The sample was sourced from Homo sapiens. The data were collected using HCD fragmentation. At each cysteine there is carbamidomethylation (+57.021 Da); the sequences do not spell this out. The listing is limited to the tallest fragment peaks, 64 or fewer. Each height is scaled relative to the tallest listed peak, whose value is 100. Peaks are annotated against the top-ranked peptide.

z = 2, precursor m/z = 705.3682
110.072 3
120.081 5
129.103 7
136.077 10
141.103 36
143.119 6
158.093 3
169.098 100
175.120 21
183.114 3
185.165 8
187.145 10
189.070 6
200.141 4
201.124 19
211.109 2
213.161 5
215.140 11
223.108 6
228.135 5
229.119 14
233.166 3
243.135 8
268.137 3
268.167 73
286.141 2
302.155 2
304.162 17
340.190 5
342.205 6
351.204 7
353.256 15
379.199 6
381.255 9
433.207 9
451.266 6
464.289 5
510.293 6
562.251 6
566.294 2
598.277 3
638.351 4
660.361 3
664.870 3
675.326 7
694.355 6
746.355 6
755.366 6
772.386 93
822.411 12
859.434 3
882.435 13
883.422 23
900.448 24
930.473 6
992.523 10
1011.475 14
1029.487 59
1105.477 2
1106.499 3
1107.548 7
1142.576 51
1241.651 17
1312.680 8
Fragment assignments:
ion	m/z
y1	175.120
y2	304.162
y3	433.207
y4	562.251
y5	675.326
y6	772.386
y7	900.448
y8	1029.487
y9	1142.576
y10	1241.651
y11	1312.680
b2	169.098
b3	268.167
b4	381.255
b5	510.293
b6	638.351
y1-NH3	158.093
y6-NH3	755.366
y7-H2O	882.435
y7-NH3	883.422
y8-H2O	1011.475
a2	141.103
a4	353.256
int. VI-CO	185.165
int. VI	213.161
int. IE-CO	215.140
int. IE	243.135
int. PLE	340.190
int. VIE	342.205
int. PLEEE	598.277
Possible peptides:
1. PAVIEQPLEEER (99%)
PTMs: none | Calculated monoisotopic mass: 1408.7198 Da | Intensity explained: 77% | Bonds covered: 11 of 11 | Measured neutral mass: 1408.722 Da | Order taken from the database: none